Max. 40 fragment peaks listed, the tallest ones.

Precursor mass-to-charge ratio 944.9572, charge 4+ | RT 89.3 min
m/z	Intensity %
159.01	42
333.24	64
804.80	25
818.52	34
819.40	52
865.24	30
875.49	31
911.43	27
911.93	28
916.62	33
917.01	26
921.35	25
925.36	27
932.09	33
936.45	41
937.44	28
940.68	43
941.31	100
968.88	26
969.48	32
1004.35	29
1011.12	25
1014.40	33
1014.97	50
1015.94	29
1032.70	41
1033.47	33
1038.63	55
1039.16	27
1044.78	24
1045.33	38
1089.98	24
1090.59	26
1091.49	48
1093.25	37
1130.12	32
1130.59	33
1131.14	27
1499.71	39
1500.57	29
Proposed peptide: DTGNIGQERVDTVNHLADELINSGHSDAATIAEWK
Confidence: 0.90
Modified residues: none; Share of listed intensity explained: 52%; Backbone bonds with an ion: 14 of 34; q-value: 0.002; Protein match: Spectrin beta chain, non-erythrocytic 1 (SPTBN1, Q01082); Residues: 1746-1780; Taxon: Homo sapiens; Residues the ladder does not order: D1-I5, G6-R9, V10-N14, H15-L16, I21-H25, D27-A28, I31-E33, W34-K35
Fragment assignments: 159.01 [W immonium], 333.24 [y2+], 818.52 [y7+], 875.49 [b16++], 911.43 [b17++], 921.35 [y17++], 925.36 [b26+++], 936.45 [y26+++], 940.68 [parent-H2O++++], 968.88 [b18++], 1004.35 [y9+], 1011.12 [b29+++], 1014.97 [y19++], 1032.70 [b19++], 1044.78 [b30+++], 1089.98 [b20++], 1091.49 [y10+], 1093.25 [y30+++], 1130.59 [y31+++ or y21-H2O++], 1499.71 [b14+], 1500.57 [b14+ 13C]

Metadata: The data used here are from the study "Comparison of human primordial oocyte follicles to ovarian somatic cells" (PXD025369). The biological material was derived from Homo sapiens. Experimental condition: clinical group: ovarian surgery patients. Digest: trypsin. Instrument: Orbitrap Eclipse; fragmentation: HCD. The fragment scans are low resolution (about ±0.5 m/z).